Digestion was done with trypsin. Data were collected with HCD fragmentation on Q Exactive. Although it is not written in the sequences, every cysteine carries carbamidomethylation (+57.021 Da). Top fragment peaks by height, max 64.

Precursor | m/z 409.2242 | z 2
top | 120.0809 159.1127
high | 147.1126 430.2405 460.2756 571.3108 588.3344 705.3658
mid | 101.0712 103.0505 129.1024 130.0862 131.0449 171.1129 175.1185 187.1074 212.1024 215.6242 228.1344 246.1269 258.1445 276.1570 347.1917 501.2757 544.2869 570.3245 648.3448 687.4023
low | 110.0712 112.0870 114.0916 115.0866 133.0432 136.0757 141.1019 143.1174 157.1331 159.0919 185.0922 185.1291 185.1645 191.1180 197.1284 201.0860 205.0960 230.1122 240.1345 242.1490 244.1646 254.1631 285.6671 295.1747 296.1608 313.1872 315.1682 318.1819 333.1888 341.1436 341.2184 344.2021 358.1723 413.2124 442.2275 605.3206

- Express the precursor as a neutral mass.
  The neutral mass is 816.434 Da, from (m/z − 1.00728) × 2.

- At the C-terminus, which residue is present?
  Lysine, written K.

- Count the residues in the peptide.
  Peptide length = 7 residues.

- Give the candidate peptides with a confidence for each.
  (carb)-SVQLAEK, very likely

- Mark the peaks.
  101.07 -> imm(Q), 103.05 -> a1, 129.10 -> y1-H2O, 130.09 -> y1-NH3, 131.04 -> b1, 147.11 -> y1, 212.10 -> b2-H2O, 230.11 -> b2, 258.14 -> y2-H2O, 276.16 -> y2, 285.67 -> y5-H2O++, 313.19 -> int(QLA), 341.14 -> b3-NH3, 341.22 -> int(VQL), 344.20 -> y6++, 347.19 -> y3, 358.17 -> b3, 442.23 -> int(QLAE), 460.28 -> y4, 570.32 -> y5-H2O, 571.31 -> y5-NH3, 588.33 -> y5, 687.40 -> y6

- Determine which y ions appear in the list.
  y1, y2, y3, y4, y5 and y6.